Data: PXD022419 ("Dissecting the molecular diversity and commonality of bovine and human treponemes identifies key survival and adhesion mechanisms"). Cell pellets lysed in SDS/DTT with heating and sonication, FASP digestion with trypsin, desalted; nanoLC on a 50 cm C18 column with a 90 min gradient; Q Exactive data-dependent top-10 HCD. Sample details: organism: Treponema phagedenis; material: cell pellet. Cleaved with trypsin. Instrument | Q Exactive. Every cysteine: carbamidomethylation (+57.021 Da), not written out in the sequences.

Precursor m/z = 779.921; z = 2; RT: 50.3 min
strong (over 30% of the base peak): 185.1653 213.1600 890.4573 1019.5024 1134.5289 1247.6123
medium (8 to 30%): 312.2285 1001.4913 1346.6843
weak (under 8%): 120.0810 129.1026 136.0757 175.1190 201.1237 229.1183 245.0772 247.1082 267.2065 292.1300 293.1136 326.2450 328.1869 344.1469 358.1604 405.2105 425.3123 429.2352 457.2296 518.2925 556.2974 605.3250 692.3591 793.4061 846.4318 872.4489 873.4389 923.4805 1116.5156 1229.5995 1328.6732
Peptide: VIVLDEPTSSLTER
Chance of being right: 0.99
PTMs: none
Intensity explained: 96%
Bonds covered: 11 of 13
Protein: Ribose/galactose/methyl galactoside import ATP-binding protein (mglA, A0A0B7GQP1)
Precursor neutral mass: 1557.827 Da
What each peak is:
| m/z | ion |
|---|---|
| 175.1190 | y1 |
| 185.1653 | a2 |
| 201.1237 | internal SL |
| 213.1600 | b2 |
| 229.1183 | internal LD |
| 245.0772 | internal DE |
| 312.2285 | b3 |
| 326.2450 | internal IVL |
| 328.1869 | internal VLD |
| 358.1604 | internal LDE |
| 405.2105 | y3 |
| 425.3123 | b4 |
| 457.2296 | internal VLDE |
| 518.2925 | y4 |
| 605.3250 | y5 |
| 692.3591 | y6 |
| 793.4061 | y7 |
| 872.4489 | y8-H2O |
| 873.4389 | y8-NH3 |
| 890.4573 | y8 |
| 1001.4913 | y9-H2O |
| 1019.5024 | y9 |
| 1116.5156 | y10-H2O |
| 1134.5289 | y10 |
| 1229.5995 | y11-H2O |
| 1247.6123 | y11 |
| 1328.6732 | y12-H2O |
| 1346.6843 | y12 |